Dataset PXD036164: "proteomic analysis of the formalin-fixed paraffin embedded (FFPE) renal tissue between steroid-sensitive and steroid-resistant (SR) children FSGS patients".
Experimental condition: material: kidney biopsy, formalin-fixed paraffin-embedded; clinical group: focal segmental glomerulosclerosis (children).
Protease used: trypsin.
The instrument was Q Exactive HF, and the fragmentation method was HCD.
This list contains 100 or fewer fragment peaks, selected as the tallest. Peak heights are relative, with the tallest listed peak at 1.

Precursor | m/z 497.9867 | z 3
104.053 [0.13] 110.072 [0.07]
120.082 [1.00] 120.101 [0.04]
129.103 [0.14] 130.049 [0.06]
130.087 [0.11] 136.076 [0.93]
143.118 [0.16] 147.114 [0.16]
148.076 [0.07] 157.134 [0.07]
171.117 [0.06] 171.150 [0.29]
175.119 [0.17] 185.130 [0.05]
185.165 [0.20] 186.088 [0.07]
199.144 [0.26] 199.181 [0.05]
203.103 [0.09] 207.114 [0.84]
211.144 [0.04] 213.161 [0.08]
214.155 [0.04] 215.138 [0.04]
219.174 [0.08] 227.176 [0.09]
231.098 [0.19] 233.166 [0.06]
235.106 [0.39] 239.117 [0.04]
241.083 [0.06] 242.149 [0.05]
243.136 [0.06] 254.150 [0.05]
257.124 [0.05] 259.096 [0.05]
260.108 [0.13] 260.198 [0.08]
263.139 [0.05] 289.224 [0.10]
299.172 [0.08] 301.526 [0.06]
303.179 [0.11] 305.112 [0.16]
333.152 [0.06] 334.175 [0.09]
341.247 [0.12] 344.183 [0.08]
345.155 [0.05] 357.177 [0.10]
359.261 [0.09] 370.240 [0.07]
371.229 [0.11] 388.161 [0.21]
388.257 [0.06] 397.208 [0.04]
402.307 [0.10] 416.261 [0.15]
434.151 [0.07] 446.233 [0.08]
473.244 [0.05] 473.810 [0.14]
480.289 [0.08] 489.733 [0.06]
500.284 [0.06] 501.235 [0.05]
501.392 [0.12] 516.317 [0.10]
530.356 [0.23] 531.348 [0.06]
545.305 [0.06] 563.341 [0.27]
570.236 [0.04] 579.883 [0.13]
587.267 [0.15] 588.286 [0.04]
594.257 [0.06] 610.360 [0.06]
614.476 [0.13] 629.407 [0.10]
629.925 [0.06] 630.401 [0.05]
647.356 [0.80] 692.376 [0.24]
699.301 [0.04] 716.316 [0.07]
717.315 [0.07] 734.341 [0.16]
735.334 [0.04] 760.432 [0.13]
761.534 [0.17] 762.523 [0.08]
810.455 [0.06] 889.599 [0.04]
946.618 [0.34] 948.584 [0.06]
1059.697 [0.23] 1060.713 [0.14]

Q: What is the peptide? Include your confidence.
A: AYVVLGQFLVLK(+14.02)K, 90%

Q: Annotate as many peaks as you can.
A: 147.114 [y1 +K], 289.224 [y2 +K(+14.02)], 402.307 [y3 +L], 761.534 [y6 +FLV], 889.599 [y7 +Q], 946.618 [y8 +G], 473.810 [y8++], 1059.697 [y9 +L], 530.356 [y9++], 579.883 [y10++ +V], 629.407 [y11++ +V], 235.106 [b2 +AY], 334.175 [b3 +V], 129.103 [y1-H2O], 130.087 [y1-NH3], 207.114 [a2], 299.172 [LGQ internal], 120.082 [immonium F], 136.076 [immonium Y]

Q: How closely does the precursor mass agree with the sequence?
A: The computed m/z is 497.9814; the error is therefore +10.6 ppm.

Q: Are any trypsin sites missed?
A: No missed cleavages.

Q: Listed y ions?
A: y1, y2, y3, y6, y7, y8, y9, y10 and y11.